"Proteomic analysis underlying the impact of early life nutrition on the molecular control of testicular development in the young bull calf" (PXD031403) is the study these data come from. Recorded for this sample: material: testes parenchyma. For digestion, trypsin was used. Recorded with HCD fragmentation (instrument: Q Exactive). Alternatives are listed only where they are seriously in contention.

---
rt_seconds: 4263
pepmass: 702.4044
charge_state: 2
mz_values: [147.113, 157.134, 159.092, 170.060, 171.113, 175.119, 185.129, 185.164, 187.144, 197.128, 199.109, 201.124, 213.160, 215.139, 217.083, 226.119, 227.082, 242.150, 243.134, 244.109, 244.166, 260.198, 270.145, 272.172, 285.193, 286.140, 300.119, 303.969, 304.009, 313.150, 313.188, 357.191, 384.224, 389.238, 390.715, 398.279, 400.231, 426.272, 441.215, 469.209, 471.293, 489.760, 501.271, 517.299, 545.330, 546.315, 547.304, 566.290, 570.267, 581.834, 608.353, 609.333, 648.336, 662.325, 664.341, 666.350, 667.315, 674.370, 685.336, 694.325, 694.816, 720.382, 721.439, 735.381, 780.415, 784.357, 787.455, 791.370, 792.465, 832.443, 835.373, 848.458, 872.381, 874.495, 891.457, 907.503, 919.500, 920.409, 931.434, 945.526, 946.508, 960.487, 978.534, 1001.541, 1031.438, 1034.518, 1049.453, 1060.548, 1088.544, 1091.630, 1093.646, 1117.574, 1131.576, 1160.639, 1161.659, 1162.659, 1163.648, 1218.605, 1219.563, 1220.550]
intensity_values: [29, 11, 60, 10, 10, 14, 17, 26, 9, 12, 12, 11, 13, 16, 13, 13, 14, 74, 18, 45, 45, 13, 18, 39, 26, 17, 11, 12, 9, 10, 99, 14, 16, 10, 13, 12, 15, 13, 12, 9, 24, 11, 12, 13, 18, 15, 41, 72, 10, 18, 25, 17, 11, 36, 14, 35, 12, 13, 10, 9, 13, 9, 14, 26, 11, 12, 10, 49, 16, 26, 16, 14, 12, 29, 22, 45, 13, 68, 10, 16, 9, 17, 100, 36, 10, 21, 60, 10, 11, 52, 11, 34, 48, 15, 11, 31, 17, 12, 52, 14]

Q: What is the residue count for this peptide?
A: Length: 15 residues.

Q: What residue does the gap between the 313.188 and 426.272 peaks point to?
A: For a gap of 113.084, the match is leucine or isoleucine (L/I), with residue mass 113.084.

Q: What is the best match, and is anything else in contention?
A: GAIAIADAIHGGLPK
Estimated confidence: secure

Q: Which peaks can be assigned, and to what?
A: y10 (978.53), b4 (313.19), b3 (242.15), y11 (1091.63), y2 (244.17), y9 (907.50), y12 (1162.66), y1 (147.11), a4 (285.19), y6 (608.35), y5 (471.29), y12 2+ (581.83), y11 2+ (546.32), b13 (1160.64), y7 (721.44), b5 (426.27), a5 (398.28)
Looks chimeric with: WGLEEEDFQPR, charge 2, m/z 703.32; its peaks: y1 (175.12), b2 (244.11), y2 (272.17), b3 (357.19), y3 (400.23), y4 (547.30), y5 (662.33), y6 (791.37), y7 (920.41), y8 (1049.45), y10 (1219.56)